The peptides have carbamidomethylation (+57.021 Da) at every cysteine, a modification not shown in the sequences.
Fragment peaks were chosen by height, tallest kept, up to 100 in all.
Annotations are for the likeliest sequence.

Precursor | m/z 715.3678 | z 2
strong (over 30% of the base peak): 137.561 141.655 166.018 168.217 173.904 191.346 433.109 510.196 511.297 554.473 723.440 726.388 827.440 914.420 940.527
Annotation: y8 827.440 | y5 511.297 | y9 940.527 | y7 726.388
Match: SSSEVITTNPPAAR
ID confidence: highly likely, 90%
PTMs: none; Explained intensity: 42%; Bonds covered: 4 of 13; Protein: Uncharacterized protein (FEAC_30370, A0A0D8FPM5); Residues: 161-174; Organism: Ferrimicrobium acidiphilum; Order not shown by the fragments: S1-V5, T8-N9, P10-R14

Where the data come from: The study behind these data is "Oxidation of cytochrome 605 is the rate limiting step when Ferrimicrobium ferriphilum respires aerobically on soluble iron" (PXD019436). Sampled organism(s): Ferrimicrobium acidiphilum DSM 19497. Experimental condition: strain: DSM 19497; material: cells. Protease used: trypsin. Instrument: Orbitrap Fusion; fragmentation: HCD.